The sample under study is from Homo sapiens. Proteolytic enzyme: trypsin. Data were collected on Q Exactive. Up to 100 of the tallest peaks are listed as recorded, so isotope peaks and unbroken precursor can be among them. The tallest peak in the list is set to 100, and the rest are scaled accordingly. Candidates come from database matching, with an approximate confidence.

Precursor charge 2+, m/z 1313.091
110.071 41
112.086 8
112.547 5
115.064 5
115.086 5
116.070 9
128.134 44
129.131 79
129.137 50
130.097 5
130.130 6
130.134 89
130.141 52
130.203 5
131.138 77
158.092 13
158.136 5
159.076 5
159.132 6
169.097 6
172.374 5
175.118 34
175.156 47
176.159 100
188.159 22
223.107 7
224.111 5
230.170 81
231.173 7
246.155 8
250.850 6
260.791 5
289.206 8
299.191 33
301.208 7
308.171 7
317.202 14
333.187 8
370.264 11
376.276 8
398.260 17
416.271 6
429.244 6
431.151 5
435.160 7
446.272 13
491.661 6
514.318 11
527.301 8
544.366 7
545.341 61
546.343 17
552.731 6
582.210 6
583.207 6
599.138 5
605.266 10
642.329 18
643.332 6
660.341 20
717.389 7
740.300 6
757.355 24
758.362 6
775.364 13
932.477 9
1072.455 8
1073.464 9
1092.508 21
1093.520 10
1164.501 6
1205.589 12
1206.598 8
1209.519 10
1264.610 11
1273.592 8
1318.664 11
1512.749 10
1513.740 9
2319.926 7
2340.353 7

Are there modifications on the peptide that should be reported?
Yes, it bears a TMT 6/10/11-plex tag on the N-terminus, phosphorylation on S1 and carbamidomethylation on C12.

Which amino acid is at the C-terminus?
That is arginine (R).

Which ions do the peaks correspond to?
imm(H) 110.071, imm(R-NH3) 112.086, reporter 128.134, reporter 129.131, reporter 129.137, reporter 130.130, reporter 130.134, reporter 130.141, reporter 131.138, y1-NH3 158.092, y1 175.118, whole tag 230.170, whole tag iso1 231.173, y2 246.155, internal-GHL 308.171, y3 333.187, b2-H3PO4 398.260, y4-NH3 429.244, y4 446.272, b3-H3PO4 527.301, y5 545.341, y5 iso1 546.343, b4-H3PO4 642.329, b4-H3PO4 iso1 643.332, y7 717.389, b4 740.300, b5-H3PO4 757.355, b5-H3PO4 iso1 758.362, y9 932.477, b8-H3PO4 1072.455, b8-H3PO4 iso1 1073.464, y10 1092.508, y10 iso1 1093.520, y11 1205.589, y11 iso1 1206.598, b9-H3PO4 1209.519, y12 1318.664, y14 1512.749, y14 iso1 1513.740

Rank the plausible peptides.
(+229.16)-S(+79.97)VEDDEEGHLIC(+57.02)QSGDVLSAR
How sure: 99%